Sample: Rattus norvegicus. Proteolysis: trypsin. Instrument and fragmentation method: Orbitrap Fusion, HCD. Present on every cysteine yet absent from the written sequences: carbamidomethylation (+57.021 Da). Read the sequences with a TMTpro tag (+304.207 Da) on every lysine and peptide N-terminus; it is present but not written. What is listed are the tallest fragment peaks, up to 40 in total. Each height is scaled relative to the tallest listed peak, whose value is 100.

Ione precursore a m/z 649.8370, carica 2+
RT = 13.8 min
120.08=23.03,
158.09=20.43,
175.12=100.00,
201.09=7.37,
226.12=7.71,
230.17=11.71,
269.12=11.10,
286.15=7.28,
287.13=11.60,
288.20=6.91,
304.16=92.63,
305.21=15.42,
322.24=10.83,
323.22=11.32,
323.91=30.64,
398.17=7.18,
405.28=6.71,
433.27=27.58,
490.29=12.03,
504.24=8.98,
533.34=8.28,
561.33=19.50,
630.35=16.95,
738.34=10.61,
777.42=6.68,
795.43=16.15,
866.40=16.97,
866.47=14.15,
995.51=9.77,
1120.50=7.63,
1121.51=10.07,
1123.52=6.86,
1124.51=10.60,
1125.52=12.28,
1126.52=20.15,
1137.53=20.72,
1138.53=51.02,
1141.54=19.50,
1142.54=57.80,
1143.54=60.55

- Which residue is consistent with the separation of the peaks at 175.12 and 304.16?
  Here the gap is 129.04, a match for glutamate (E) with its residue mass of 129.04.

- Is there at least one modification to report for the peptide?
  Negative.

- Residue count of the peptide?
  It has 9 residues.

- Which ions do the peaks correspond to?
  m/z 175.12: y1
m/z 304.16: y2
m/z 504.24: y4
m/z 738.34: y6
m/z 866.40: y8
m/z 433.27: b1
m/z 490.29: b2
m/z 561.33: b3
m/z 795.43: b5
m/z 866.47: b6
m/z 995.51: b7
m/z 158.09: y1-NH3
m/z 286.15: y2-H2O
m/z 287.13: y2-NH3
m/z 630.35: b4-H2O
m/z 777.42: b5-H2O
m/z 405.28: a1
m/z 533.34: a3
m/z 201.09: AE internal
m/z 120.08: immonium F
m/z 305.21: cleaved tag

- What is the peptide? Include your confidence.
  1. QGASFAEER 0.99

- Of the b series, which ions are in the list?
  b1, b2, b3, b5, b6 and b7.

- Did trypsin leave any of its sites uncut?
  Count: 0.